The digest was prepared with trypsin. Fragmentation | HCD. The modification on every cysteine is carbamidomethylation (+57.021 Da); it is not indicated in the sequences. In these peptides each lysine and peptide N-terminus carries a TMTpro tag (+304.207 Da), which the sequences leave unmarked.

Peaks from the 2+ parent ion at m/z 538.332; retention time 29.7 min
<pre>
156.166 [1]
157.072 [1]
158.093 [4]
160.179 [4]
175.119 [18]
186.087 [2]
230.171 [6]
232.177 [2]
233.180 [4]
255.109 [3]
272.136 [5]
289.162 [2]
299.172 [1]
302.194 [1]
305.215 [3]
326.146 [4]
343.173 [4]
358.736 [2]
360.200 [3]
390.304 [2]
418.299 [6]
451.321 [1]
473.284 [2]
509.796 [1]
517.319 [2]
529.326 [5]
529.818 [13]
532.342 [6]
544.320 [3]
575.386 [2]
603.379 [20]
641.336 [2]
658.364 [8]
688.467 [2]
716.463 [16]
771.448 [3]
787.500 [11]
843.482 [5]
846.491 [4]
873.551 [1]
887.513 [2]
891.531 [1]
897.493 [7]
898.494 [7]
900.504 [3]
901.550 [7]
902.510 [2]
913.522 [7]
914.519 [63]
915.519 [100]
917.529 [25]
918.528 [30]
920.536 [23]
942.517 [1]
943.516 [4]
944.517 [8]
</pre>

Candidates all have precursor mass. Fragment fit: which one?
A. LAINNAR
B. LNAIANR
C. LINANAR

LNAIANR, listed as B. The counts of b and y ions that match are 6 for A, 12 for B and 6 for C.

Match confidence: very strong, 99%
Fragment annotation: 158.093 -> y1-NH3, 175.119 -> y1, 272.136 -> y2-NH3, 289.162 -> y2, 299.172 -> int. NAI, 305.215 -> intact tag, 343.173 -> y3-NH3, 360.200 -> y3, 390.304 -> a1, 418.299 -> b1, 473.284 -> y4, 529.326 -> precursor-H2O²⁺, 529.818 -> precursor-NH3²⁺, 532.342 -> b2, 544.320 -> y5, 575.386 -> a3, 603.379 -> b3, 641.336 -> y6-NH3, 658.364 -> y6, 688.467 -> a4, 716.463 -> b4, 787.500 -> b5, 873.551 -> a6, 901.550 -> b6